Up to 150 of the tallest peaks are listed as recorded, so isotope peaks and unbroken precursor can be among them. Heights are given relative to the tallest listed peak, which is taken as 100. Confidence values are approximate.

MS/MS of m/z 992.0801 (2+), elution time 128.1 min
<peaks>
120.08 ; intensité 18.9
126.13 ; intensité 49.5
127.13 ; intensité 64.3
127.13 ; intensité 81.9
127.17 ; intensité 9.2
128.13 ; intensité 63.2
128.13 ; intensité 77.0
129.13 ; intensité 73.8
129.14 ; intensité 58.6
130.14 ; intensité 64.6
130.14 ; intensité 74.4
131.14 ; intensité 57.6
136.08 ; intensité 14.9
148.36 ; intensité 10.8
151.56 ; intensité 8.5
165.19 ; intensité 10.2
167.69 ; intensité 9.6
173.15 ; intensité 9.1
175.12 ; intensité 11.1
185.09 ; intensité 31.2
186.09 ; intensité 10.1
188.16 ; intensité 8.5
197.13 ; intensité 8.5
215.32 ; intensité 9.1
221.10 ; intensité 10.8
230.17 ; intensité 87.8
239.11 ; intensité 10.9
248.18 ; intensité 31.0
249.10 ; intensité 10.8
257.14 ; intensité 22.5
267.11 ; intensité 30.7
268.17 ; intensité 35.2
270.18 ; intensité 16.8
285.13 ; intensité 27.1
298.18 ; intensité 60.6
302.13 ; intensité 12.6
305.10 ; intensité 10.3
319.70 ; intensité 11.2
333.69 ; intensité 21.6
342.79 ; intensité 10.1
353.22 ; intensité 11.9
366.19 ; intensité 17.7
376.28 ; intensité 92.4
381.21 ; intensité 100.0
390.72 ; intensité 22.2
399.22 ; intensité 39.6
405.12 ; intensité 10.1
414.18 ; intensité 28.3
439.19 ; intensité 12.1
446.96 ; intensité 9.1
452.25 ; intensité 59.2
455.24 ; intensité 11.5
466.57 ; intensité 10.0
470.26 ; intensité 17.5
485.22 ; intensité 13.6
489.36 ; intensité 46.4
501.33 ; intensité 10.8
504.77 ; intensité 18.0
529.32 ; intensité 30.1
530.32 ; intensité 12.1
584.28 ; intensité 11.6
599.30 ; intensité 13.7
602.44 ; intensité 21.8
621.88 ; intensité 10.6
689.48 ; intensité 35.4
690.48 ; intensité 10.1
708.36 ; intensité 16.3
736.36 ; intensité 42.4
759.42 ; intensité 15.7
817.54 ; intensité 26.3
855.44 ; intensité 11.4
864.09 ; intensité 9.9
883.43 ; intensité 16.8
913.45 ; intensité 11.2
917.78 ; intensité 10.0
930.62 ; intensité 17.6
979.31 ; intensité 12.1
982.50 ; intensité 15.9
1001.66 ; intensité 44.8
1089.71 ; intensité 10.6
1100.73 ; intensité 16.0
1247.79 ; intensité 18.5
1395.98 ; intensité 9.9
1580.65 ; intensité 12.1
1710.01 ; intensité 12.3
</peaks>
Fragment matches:
- y1 +K[TMT6plex], 376.28
- y2 +L, 489.36
- y3 +L, 602.44
- y4 +S, 689.48
- y5 +Q, 817.54
- y6 +L, 930.62
- y7 +A, 1001.66
- y8 +V, 1100.73
- y9 +F, 1247.79
- b2 +[Acetyl]-AA, 185.09
- b3 +L, 298.18
- b4 +T, 399.22
- b5 +A, 470.26
- b6 +E, 599.30
- b7 +H, 736.36
- b8 +F, 883.43
- b9 +V, 982.50
- b4-H2O, 381.21
- b5-H2O, 452.25
- a3, 270.18
- a7, 708.36
- a8, 855.44
- int EH-CO, 239.11
- int EH-H2O, 249.10
- int HF-CO, 257.14
- int EH, 267.11
- int HF, 285.13
- int TAE, 302.13
- int EHF, 414.18
- int TAEH, 439.19
- int HFVA, 455.24
- int AEHF, 485.22
- imm(F), 120.08
- cleaved tag, 230.17
- tag reporter, 126.13
- tag reporter, 127.13
- tag reporter, 127.13
- tag reporter, 128.13
- tag reporter, 128.13
- tag reporter, 129.13
- tag reporter, 129.14
- tag reporter, 130.14
- tag reporter, 130.14
- tag reporter, 131.14
- y4 iso1, 690.48
ID: [Acetyl]-AALTAEHFVALQSLLK[TMT6plex]
Certainty: 99%
Modified residues: acetylation on the N-terminus and a TMT 6/10/11-plex tag on K16
Matched intensity: 77%
Bond coverage: 14 of 15
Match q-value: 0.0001
Source protein: COMM domain-containing protein 9 (Commd9, Q8K2Q0)
Species: Mus musculus

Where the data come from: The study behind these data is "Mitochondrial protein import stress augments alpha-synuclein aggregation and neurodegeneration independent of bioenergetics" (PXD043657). The sample was taken from Mus musculus. Conditions of this sample: material: spinal cord, Triton X-100 insoluble fraction; extract: 0.5% Triton X-100 insoluble fraction. The digestion used trypsin. MS/MS acquired on Orbitrap Fusion Lumos.